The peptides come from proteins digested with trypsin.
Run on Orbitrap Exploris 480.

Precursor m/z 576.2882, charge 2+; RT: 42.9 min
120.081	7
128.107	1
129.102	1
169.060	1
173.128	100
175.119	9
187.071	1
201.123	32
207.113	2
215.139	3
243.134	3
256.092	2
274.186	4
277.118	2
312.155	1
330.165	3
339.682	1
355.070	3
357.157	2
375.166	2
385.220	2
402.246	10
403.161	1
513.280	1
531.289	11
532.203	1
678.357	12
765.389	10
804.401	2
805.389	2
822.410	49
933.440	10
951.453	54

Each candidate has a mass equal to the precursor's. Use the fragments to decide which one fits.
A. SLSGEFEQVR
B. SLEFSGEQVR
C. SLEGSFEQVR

C

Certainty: 0.99
Peaks accounted for: a2 = 173.13, y8 = 951.45, y7 = 822.41, b2 = 201.12, y5 = 678.36, y4 = 531.29, y6 = 765.39, y3 = 402.25, y8-H2O = 933.44, y1 = 175.12, immonium F = 120.08, y2 = 274.19, LE internal = 243.13, LE-CO internal = 215.14, b3 = 330.17, y7-H2O = 804.40, y7-NH3 = 805.39, FE internal = 277.12, y3-NH3 = 385.22, EG-H2O internal = 169.06, EG internal = 187.07, b3-H2O = 312.16, y5²⁺ = 339.68, y4-H2O = 513.28